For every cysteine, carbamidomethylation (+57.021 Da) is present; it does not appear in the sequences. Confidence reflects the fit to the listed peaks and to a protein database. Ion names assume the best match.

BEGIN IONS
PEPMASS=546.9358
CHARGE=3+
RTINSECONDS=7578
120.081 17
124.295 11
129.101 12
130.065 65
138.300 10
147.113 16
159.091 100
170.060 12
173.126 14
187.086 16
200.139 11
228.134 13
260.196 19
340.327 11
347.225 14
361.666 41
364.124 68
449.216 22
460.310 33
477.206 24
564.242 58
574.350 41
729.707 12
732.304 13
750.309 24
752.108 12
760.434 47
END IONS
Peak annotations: y1 at 147.113; y2 at 260.196; y3 at 347.225; y4 at 460.310; y5 at 574.350; y6 at 760.434; b3 at 364.124; b4 at 477.206; b5 at 564.242; b6 at 750.309; y1-H2O at 129.101; b6-H2O at 732.304; internal NL-CO at 200.139; internal NL at 228.134; Imm-W at 159.091
Plausible peptides:
1. (-17.03)-QDHLSWEWNLSIK - 0.99
Calculated mass: 1637.7838 Da; Precursor mass error: +1.1 ppm; Bonds covered: 10 of 12; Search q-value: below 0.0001; Stretches of unproven order: Q1-H3

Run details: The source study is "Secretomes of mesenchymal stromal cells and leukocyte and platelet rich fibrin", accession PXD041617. Sample from Homo sapiens. The study compares the secreted proteome of human bone marrow mesenchymal stromal cells with that of leukocyte- and platelet-rich fibrin, an established growth-factor therapy, in the context of wound healing and regeneration. Conditioned media from three donors per group were analysed by label-free quantitative proteomics, with an additional pooled sample per group. Conditioned media (48 h supplement-free culture or L-PRF), 3 kDa ultrafiltration, BCA assay, 10 µg protein trypsin digested; 0.5 µg peptides on Ultimate 3000 nano-LC with Orbitrap Exploris 480, label-free quantitation. The digest was prepared with trypsin. Ion dissociation was performed by HCD.